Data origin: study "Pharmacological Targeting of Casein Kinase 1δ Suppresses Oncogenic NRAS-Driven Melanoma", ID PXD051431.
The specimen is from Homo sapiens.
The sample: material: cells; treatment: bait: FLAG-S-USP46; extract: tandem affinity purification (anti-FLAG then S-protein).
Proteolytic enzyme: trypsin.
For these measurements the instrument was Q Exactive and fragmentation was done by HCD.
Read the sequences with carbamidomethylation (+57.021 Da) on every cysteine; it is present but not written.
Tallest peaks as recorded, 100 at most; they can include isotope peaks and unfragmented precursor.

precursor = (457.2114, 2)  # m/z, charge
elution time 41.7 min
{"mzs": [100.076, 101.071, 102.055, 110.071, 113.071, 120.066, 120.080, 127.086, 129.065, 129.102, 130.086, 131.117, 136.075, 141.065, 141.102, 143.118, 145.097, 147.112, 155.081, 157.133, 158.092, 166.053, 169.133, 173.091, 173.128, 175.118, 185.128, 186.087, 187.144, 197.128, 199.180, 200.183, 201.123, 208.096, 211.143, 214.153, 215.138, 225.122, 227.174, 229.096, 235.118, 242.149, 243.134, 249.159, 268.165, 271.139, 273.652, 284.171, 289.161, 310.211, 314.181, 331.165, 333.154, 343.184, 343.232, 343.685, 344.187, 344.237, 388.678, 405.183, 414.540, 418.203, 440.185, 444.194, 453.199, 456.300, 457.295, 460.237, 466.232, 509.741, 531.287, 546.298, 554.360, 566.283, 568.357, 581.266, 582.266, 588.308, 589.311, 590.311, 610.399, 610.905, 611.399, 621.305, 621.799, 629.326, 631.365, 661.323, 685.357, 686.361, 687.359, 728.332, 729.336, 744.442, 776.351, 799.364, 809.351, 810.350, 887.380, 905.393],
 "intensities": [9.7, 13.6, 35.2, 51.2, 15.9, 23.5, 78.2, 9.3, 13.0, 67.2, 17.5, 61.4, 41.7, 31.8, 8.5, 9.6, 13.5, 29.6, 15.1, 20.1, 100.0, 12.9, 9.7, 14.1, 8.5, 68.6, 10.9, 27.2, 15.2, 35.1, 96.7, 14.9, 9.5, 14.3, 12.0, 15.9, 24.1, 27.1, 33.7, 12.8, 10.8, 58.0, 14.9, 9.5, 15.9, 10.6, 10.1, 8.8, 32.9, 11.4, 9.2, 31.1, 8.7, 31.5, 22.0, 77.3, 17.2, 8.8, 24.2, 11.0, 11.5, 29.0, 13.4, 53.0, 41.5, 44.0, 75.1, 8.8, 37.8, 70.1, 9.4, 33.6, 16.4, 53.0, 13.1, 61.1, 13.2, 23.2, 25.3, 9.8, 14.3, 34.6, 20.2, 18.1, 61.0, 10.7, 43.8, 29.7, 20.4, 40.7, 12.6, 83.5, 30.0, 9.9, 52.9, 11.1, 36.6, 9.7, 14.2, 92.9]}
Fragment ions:
101.071 imm(Q)
120.080 imm(F)
136.075 imm(Y)
158.092 a2
175.118 y1
186.087 b2
333.154 b3
466.232 y3
581.266 y4
582.266 y4 M+1
728.332 y5
729.336 y5 M+1
799.364 y6
Match: NAFDQYR
Conf.: 0.90
Could also be: none
Formula: C40H56N12O13
Calculated mass: 912.4090 Da
Explained intensity: 20%
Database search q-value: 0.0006
Protein match: F-actin-capping protein subunit beta (CAPZB, P47756)
Species: Homo sapiens
Specificity: one end was not made by the enzyme
Order taken from the database: Q5-Y6